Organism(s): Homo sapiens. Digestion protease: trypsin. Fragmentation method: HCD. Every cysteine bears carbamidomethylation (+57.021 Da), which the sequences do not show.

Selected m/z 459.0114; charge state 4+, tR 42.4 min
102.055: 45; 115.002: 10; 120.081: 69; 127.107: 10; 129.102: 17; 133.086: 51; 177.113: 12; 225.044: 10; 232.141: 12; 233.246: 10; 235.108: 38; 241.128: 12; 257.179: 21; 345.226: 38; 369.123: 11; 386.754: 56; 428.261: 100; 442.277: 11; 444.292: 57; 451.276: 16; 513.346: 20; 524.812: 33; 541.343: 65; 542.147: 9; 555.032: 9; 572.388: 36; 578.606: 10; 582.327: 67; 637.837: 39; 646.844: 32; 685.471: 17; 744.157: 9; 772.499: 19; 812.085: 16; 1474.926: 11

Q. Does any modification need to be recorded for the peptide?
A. None to report.

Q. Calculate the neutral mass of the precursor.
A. With 1.00728 as the proton mass, (m/z − 1.00728) × 4 = 1832.016 Da.

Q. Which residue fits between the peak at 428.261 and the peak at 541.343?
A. The gap is 113.082, which matches leucine or isoleucine (L/I), residue mass 113.084.

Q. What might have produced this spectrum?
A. TRLGLEDFESLKVIGR - 99%

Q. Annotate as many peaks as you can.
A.
102.055  imm. E
120.081  imm. F
232.141  y2
241.128  b2-NH3
345.226  y3
386.754  y7++
428.261  b4
444.292  y4
451.276  y8++
513.346  a5
524.812  y9++
541.343  b5
572.388  y5
582.327  y10++
637.837  y11-H2O++
646.844  y11++
685.471  y6
772.499  y7

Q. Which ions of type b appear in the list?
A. b4 and b5.

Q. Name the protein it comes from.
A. Serine/threonine-protein kinase 38 (STK38, Q15208), residues 82 to 97.

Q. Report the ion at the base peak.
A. The peak at m/z 428.261 is assigned to b4, which represents the first 4 residues (TRLG), charge 1+.

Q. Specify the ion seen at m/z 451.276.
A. At m/z 451.276: y8++, corresponding to the last 8 residues (ESLKVIGR), charge 2+.